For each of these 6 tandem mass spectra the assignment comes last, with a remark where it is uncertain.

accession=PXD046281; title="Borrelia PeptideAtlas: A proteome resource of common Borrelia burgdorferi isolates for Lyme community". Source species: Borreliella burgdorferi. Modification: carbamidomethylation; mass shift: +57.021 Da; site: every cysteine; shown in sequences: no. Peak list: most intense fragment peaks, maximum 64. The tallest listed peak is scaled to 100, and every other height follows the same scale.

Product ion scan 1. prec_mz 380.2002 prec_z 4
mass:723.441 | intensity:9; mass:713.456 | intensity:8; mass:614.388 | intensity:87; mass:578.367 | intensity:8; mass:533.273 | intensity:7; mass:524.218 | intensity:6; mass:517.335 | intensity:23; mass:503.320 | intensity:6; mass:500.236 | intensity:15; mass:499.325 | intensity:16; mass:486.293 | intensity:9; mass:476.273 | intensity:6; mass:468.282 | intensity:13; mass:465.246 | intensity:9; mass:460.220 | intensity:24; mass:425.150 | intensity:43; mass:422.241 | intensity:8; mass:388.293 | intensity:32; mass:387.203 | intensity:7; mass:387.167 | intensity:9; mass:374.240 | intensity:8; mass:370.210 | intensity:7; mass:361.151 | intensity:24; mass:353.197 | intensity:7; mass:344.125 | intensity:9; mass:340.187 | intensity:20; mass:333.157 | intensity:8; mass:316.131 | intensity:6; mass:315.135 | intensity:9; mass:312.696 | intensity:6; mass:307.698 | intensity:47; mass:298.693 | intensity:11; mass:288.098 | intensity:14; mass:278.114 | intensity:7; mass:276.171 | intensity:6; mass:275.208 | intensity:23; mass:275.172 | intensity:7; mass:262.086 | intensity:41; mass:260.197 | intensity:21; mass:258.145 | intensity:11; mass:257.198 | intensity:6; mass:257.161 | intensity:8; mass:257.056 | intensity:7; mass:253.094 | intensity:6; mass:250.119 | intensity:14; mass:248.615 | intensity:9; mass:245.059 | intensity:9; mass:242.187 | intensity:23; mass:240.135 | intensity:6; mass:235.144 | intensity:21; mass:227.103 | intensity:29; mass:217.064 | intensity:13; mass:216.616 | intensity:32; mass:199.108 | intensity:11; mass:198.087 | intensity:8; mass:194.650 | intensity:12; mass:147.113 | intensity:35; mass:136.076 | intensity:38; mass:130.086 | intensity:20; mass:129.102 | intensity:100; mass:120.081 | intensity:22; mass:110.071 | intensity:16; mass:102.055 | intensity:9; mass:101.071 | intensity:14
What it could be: no peptide assigned

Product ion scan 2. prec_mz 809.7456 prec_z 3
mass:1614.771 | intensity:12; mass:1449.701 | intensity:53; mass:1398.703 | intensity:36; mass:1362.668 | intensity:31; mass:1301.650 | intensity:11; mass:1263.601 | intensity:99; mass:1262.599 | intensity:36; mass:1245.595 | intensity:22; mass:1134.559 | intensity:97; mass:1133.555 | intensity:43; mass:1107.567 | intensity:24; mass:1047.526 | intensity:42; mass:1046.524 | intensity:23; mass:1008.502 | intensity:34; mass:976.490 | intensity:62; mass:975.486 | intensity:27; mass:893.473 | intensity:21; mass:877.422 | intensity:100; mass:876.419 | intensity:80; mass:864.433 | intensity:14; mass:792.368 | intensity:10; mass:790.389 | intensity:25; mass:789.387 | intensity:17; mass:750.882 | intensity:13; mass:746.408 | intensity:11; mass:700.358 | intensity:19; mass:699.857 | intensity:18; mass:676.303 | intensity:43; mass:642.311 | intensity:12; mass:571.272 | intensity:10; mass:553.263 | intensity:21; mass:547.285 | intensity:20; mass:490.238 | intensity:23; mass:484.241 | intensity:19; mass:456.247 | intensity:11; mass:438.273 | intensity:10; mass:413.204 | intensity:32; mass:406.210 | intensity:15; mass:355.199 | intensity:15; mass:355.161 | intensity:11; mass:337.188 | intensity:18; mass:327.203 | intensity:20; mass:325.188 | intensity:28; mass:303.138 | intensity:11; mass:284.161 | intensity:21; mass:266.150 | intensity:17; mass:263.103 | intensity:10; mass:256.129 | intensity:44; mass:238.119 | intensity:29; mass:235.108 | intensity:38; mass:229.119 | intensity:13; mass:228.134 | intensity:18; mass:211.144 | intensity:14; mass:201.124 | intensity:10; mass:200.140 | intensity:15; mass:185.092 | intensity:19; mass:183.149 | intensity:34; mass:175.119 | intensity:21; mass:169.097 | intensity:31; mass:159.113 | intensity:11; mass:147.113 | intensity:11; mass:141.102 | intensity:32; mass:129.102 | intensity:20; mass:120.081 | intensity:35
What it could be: no peptide assigned

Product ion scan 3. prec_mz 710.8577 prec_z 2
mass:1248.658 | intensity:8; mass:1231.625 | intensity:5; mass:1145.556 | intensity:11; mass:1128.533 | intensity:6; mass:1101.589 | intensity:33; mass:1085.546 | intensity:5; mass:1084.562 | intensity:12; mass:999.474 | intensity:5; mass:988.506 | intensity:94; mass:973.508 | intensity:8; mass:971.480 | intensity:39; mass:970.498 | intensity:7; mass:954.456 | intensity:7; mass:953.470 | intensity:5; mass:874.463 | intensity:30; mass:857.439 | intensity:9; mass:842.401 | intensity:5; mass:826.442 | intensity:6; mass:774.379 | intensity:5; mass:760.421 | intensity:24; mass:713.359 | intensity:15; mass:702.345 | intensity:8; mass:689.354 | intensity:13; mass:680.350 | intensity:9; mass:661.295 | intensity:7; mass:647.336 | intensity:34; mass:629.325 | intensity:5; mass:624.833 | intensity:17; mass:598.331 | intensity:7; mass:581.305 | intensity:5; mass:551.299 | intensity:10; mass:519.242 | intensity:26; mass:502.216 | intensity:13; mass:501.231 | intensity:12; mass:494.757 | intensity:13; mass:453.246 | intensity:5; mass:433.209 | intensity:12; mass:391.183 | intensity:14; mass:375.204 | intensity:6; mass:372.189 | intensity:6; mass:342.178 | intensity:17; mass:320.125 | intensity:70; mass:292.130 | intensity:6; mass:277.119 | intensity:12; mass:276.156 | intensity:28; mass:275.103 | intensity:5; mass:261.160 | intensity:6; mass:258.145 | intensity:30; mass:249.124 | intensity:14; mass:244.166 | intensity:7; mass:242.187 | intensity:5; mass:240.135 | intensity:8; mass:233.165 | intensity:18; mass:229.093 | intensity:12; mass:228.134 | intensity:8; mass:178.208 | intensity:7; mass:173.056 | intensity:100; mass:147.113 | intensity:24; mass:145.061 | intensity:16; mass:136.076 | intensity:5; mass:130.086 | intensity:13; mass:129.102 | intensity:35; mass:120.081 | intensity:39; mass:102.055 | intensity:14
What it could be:
#1 [+42.0106]-EFINNLKQDEK at M+1 - fairly confident
Annotated peaks:
mass:1248.658 | intensity:8 | id:y10; mass:1231.625 | intensity:5 | id:y10-17; mass:1145.556 | intensity:11 | id:none; mass:1128.533 | intensity:6 | id:none; mass:1101.589 | intensity:33 | id:y9; mass:1085.546 | intensity:5 | id:none; mass:1084.562 | intensity:12 | id:y9-17; mass:999.474 | intensity:5 | id:none; mass:988.506 | intensity:94 | id:y8; mass:973.508 | intensity:8 | id:none; mass:971.480 | intensity:39 | id:y8-17; mass:970.498 | intensity:7 | id:y8-18; mass:954.456 | intensity:7 | id:none; mass:953.470 | intensity:5 | id:none; mass:874.463 | intensity:30 | id:y7; mass:857.439 | intensity:9 | id:y7-17; mass:842.401 | intensity:5 | id:none; mass:826.442 | intensity:6 | id:none; mass:774.379 | intensity:5 | id:none; mass:760.421 | intensity:24 | id:y6; mass:713.359 | intensity:15 | id:none; mass:702.345 | intensity:8 | id:none; mass:689.354 | intensity:13 | id:none; mass:680.350 | intensity:9 | id:none; mass:661.295 | intensity:7 | id:none; mass:647.336 | intensity:34 | id:y5; mass:629.325 | intensity:5 | id:y5-18; mass:624.833 | intensity:17 | id:y10^2+; mass:598.331 | intensity:7 | id:none; mass:581.305 | intensity:5 | id:none; mass:551.299 | intensity:10 | id:y9^2+; mass:519.242 | intensity:26 | id:y4; mass:502.216 | intensity:13 | id:y4-17; mass:501.231 | intensity:12 | id:y4-18; mass:494.757 | intensity:13 | id:y8^2+; mass:453.246 | intensity:5 | id:none; mass:433.209 | intensity:12 | id:none; mass:391.183 | intensity:14 | id:y3; mass:375.204 | intensity:6 | id:internal FIN; mass:372.189 | intensity:6 | id:internal KQD; mass:342.178 | intensity:17 | id:internal INN; mass:320.125 | intensity:70 | id:none; mass:292.130 | intensity:6 | id:none; mass:277.119 | intensity:12 | id:none; mass:276.156 | intensity:28 | id:y2; mass:275.103 | intensity:5 | id:none; mass:261.160 | intensity:6 | id:internal FI; mass:258.145 | intensity:30 | id:y2-18; mass:249.124 | intensity:14 | id:none; mass:244.166 | intensity:7 | id:none; mass:242.187 | intensity:5 | id:internal LK; mass:240.135 | intensity:8 | id:none; mass:233.165 | intensity:18 | id:internal FI-28; mass:229.093 | intensity:12 | id:internal NN; mass:228.134 | intensity:8 | id:internal IN; mass:178.208 | intensity:7 | id:none; mass:173.056 | intensity:100 | id:none; mass:147.113 | intensity:24 | id:y1; mass:145.061 | intensity:16 | id:none; mass:136.076 | intensity:5 | id:none; mass:130.086 | intensity:13 | id:y1-17; mass:129.102 | intensity:35 | id:y1-18; mass:120.081 | intensity:39 | id:imm F; mass:102.055 | intensity:14 | id:imm E

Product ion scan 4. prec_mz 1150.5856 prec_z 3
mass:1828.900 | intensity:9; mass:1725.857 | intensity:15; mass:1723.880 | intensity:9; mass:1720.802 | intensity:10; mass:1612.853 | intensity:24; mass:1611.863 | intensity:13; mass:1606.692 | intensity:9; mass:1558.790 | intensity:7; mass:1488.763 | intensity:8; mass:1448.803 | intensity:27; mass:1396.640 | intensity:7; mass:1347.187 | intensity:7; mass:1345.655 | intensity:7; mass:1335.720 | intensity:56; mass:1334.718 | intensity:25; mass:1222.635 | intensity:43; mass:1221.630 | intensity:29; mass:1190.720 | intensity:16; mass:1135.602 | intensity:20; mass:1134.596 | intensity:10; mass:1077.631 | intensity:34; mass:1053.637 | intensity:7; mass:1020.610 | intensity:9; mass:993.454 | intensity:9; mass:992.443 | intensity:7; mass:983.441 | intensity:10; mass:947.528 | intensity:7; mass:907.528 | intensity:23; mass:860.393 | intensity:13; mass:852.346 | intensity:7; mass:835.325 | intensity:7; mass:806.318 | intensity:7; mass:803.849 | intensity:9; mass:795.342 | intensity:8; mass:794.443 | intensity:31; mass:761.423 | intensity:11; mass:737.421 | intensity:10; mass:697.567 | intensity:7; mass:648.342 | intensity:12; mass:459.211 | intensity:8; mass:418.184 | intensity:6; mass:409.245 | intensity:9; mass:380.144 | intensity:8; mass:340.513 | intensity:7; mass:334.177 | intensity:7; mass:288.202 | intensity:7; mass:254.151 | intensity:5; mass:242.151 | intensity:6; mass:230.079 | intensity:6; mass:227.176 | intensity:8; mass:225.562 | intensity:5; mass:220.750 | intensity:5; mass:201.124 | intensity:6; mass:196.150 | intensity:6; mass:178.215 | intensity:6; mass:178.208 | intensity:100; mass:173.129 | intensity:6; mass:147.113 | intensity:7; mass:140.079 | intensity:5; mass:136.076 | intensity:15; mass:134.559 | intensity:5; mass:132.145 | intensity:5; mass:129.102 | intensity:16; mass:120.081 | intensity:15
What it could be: no confident match

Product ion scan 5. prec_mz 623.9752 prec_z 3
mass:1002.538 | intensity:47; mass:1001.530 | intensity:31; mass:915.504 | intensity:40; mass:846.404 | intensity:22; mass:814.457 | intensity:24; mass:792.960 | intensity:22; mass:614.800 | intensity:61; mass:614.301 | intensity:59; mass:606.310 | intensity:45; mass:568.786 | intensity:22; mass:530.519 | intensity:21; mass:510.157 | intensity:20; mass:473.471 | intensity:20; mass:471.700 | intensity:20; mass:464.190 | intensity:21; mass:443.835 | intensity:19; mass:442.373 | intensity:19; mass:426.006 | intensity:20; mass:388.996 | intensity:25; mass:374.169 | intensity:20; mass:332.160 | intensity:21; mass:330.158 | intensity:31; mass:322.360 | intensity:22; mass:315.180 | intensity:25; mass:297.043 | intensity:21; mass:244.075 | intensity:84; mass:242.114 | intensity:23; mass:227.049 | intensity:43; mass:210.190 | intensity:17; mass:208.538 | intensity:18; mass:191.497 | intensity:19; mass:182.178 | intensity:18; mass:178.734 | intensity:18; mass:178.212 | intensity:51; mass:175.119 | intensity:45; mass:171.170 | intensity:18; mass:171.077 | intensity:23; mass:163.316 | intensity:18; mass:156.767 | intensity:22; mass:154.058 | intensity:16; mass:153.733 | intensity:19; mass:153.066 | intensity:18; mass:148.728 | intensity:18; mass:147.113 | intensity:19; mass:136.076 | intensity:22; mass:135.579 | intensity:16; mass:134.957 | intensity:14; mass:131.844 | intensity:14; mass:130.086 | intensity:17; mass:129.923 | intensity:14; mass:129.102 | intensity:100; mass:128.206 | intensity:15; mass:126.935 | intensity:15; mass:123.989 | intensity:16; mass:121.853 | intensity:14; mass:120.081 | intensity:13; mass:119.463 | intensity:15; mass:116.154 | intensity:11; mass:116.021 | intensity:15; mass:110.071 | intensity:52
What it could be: unknown

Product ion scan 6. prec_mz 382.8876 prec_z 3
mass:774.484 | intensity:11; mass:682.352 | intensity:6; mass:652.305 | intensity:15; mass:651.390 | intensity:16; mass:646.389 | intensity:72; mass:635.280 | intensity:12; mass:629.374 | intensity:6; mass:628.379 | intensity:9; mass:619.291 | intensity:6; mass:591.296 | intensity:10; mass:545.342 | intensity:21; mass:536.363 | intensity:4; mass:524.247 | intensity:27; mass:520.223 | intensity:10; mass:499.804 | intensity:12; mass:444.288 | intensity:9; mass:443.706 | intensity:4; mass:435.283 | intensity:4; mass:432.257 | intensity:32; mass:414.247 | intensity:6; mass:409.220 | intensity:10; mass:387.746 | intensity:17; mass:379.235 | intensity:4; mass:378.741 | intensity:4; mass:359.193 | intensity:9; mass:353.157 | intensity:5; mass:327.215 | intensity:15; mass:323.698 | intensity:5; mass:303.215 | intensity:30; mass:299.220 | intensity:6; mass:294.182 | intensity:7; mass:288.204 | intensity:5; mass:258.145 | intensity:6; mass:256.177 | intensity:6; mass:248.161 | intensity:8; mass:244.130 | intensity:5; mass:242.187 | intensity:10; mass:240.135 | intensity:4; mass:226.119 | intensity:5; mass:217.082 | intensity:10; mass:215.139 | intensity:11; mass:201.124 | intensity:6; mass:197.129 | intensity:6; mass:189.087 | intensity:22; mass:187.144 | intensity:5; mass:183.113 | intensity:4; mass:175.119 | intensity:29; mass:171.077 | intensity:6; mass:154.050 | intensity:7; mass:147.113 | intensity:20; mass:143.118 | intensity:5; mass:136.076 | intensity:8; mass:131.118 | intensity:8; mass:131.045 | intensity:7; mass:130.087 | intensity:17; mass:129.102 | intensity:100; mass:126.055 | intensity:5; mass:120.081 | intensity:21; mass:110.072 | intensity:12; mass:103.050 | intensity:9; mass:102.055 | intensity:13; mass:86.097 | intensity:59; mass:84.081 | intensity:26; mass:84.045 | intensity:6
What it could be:
#1 [+42.0106]-SELKTIEKR at M+1 - fairly confident
Annotated peaks:
mass:774.484 | intensity:11 | id:y6; mass:682.352 | intensity:6 | id:none; mass:652.305 | intensity:15 | id:none; mass:651.390 | intensity:16 | id:none; mass:646.389 | intensity:72 | id:y5; mass:635.280 | intensity:12 | id:none; mass:629.374 | intensity:6 | id:y5-18 M+1; mass:628.379 | intensity:9 | id:y5-18; mass:619.291 | intensity:6 | id:none; mass:591.296 | intensity:10 | id:none; mass:545.342 | intensity:21 | id:y4; mass:536.363 | intensity:4 | id:none; mass:524.247 | intensity:27 | id:none; mass:520.223 | intensity:10 | id:none; mass:499.804 | intensity:12 | id:y8-18^2+; mass:444.288 | intensity:9 | id:y7^2+; mass:443.706 | intensity:4 | id:none; mass:435.283 | intensity:4 | id:y7-18^2+; mass:432.257 | intensity:32 | id:y3; mass:414.247 | intensity:6 | id:y3-18; mass:409.220 | intensity:10 | id:none; mass:387.746 | intensity:17 | id:y6^2+; mass:379.235 | intensity:4 | id:y6-17^2+; mass:378.741 | intensity:4 | id:y6-18^2+; mass:359.193 | intensity:9 | id:none; mass:353.157 | intensity:5 | id:none; mass:327.215 | intensity:15 | id:none; mass:323.698 | intensity:5 | id:y5^2+; mass:303.215 | intensity:30 | id:y2; mass:299.220 | intensity:6 | id:none; mass:294.182 | intensity:7 | id:none; mass:288.204 | intensity:5 | id:none; mass:258.145 | intensity:6 | id:none; mass:256.177 | intensity:6 | id:none; mass:248.161 | intensity:8 | id:none; mass:244.130 | intensity:5 | id:none; mass:242.187 | intensity:10 | id:none; mass:240.135 | intensity:4 | id:none; mass:226.119 | intensity:5 | id:none; mass:217.082 | intensity:10 | id:none; mass:215.139 | intensity:11 | id:none; mass:201.124 | intensity:6 | id:none; mass:197.129 | intensity:6 | id:none; mass:189.087 | intensity:22 | id:none; mass:187.144 | intensity:5 | id:none; mass:183.113 | intensity:4 | id:none; mass:175.119 | intensity:29 | id:y1; mass:171.077 | intensity:6 | id:none; mass:154.050 | intensity:7 | id:none; mass:147.113 | intensity:20 | id:none; mass:143.118 | intensity:5 | id:none; mass:136.076 | intensity:8 | id:none; mass:131.118 | intensity:8 | id:none; mass:131.045 | intensity:7 | id:none; mass:130.087 | intensity:17 | id:none; mass:129.102 | intensity:100 | id:none; mass:126.055 | intensity:5 | id:none; mass:120.081 | intensity:21 | id:none; mass:110.072 | intensity:12 | id:none; mass:103.050 | intensity:9 | id:none; mass:102.055 | intensity:13 | id:a1; mass:86.097 | intensity:59 | id:imm L/I; mass:84.081 | intensity:26 | id:imm K-17; mass:84.045 | intensity:6 | id:imm E-18